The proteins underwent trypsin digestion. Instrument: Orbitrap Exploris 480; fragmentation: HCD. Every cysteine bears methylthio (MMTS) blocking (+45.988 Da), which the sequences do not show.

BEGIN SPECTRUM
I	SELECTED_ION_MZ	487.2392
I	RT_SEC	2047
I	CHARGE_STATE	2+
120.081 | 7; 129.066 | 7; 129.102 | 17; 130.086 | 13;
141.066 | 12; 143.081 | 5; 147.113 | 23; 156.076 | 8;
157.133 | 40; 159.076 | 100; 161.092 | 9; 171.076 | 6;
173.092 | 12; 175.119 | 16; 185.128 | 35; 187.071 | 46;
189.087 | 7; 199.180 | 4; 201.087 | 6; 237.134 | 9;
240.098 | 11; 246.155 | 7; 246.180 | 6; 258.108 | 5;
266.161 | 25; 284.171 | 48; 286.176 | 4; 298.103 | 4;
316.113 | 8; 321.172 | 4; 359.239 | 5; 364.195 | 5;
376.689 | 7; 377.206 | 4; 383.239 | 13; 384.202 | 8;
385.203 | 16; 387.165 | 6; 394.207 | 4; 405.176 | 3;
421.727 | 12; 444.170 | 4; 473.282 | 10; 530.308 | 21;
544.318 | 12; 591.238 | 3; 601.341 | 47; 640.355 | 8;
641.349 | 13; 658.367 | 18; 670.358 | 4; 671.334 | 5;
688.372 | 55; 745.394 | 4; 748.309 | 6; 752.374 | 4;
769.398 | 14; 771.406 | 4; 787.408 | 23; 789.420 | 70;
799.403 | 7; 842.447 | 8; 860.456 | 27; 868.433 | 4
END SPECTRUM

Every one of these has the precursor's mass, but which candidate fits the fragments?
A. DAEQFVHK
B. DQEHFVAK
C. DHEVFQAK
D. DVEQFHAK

A. Compare the matched b and y ions: 11 for A, 2 for B, 1 for C and 1 for D.

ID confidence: 0.99
What each peak is:
- 120.081: immonium F
- 129.102: y1-H2O
- 130.086: y1-NH3
- 147.113: y1
- 159.076: a2
- 173.092: int AE-CO
- 187.071: b2
- 201.087: int AE
- 237.134: int VH
- 240.098: int EQ-H2O
- 258.108: int EQ
- 266.161: y2-H2O
- 284.171: y2
- 298.103: b3-H2O
- 316.113: b3
- 321.172: y5-NH3^2
- 383.239: y3
- 384.202: int FVH
- 385.203: y6-H2O^2
- 387.165: int EQF-H2O
- 394.207: y6^2
- 405.176: int EQF
- 444.170: b4
- 530.308: y4
- 591.238: b5
- 658.367: y5
- 769.398: y6-H2O
- 787.408: y6
Probable co-eluting peptide: LATSGANLAR (2+, m/z 487.27): y1 175.119, b2 185.128, y2 246.155, b3 286.176, y3 359.239, y4 473.282, y5 544.318, y6 601.341, y7 688.372, y8 789.420, y9 860.456